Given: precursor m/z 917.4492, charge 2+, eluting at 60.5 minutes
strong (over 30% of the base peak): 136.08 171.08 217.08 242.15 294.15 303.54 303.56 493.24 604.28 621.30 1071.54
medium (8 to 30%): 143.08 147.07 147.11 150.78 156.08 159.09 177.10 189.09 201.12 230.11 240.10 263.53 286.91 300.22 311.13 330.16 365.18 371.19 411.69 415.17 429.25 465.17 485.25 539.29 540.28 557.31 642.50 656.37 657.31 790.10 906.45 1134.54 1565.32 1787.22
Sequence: TDLQEINNWVQAQM[Oxidation]K
Reliability: 99%
Molecular formula: C78H124N22O27S
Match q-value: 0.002
Observed mass: 1832.884 Da
Order not fixed by the main ion series: T1-D2, Q4-I6, W9-V10, A12-Q13
Fragment ions: 217.08 is b2 | 493.24 is y4 | 604.28 is y5-17 | 621.30 is y5 | 294.15 is y2 | 159.09 is imm(W) | 330.16 is b3 | 1134.54 is y9 | 656.37 is y6-64 | 429.25 is y4-64 | 557.31 is y5-64 | 189.09 is a2 | 371.19 is internal LQE | 485.25 is internal WVQA | 906.45 is y7 | 415.17 is internal NNW | 147.11 is y1

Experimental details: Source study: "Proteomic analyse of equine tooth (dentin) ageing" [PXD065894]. The sample derives from Equus caballus. The proteins underwent trypsin digestion. The data come from Q Exactive HF.